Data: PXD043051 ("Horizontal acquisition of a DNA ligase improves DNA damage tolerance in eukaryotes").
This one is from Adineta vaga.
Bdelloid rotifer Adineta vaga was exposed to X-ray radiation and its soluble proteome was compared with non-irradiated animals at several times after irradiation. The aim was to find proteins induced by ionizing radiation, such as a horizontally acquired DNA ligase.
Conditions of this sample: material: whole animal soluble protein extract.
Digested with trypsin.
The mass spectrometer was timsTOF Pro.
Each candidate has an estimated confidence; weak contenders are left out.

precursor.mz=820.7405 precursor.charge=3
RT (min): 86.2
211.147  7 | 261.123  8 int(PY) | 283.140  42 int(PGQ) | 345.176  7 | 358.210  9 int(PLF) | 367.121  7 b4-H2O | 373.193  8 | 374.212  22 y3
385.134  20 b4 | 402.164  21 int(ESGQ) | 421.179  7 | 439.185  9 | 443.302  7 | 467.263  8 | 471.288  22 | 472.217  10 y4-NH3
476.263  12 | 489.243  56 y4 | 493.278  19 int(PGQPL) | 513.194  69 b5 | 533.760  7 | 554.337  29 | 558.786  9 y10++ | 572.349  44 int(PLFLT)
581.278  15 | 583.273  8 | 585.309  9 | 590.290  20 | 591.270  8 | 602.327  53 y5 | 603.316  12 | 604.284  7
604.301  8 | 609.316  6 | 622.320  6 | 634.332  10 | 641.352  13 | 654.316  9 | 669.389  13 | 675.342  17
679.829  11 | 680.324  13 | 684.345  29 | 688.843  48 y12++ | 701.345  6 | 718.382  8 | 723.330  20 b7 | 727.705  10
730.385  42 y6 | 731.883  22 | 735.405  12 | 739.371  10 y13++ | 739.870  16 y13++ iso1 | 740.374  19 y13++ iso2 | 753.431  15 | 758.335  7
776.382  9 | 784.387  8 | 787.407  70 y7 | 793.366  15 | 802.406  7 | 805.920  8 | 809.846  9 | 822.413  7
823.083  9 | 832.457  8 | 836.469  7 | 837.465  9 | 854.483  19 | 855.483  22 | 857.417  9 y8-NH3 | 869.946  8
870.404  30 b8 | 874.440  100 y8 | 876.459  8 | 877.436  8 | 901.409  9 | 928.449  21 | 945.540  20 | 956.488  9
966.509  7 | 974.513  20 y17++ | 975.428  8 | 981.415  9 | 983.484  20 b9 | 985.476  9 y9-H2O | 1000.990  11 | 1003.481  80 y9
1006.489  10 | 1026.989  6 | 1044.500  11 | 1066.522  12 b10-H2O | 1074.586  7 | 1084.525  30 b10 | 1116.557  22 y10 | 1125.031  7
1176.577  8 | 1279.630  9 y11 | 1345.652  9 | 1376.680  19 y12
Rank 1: DDPGQPLFLTPYIESGQIDQAR
Assignment confidence: 0.99
Modifications: none | Formula: C109H166N28O37 | Precursor error: +1.1 ppm | Explained intensity: 57% | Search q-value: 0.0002 | Measured neutral mass: 2459.200 Da